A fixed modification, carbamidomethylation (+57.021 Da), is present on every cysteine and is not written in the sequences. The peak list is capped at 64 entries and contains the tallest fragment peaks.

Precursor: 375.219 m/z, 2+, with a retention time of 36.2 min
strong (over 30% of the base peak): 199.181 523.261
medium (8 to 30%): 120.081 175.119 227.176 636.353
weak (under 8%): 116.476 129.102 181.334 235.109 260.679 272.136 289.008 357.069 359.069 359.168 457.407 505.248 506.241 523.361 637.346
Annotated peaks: y1 at 175.12, y5 at 523.26, y6 at 636.35, b2 at 227.18, y5-H2O at 505.25, y5-NH3 at 506.24, a2 at 199.18, immonium F at 120.08
Proposed sequence: LISGGFR
Reliability: strong, 90%
Competing matches: none in contention
Calculated monoisotopic mass: 748.4232 Da
Bonds covered: 3 of 6
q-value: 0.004
Species: Homo sapiens
Precursor neutral mass: 748.423 Da
Peptide ends: one end was not made by the enzyme
Order taken from the database: S3-F6

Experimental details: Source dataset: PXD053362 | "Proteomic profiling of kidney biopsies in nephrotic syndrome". The sample was obtained from Homo sapiens. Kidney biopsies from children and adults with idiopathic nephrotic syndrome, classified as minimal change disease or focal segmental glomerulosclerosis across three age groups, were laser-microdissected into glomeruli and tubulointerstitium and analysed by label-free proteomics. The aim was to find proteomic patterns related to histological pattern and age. Sample conditions: material: laser-microdissected kidney biopsy tissue (FFPE); clinical group: idiopathic nephrotic syndrome. The protease used was trypsin. The mass spectrometer used was Orbitrap Exploris 480, with HCD as the fragmentation method.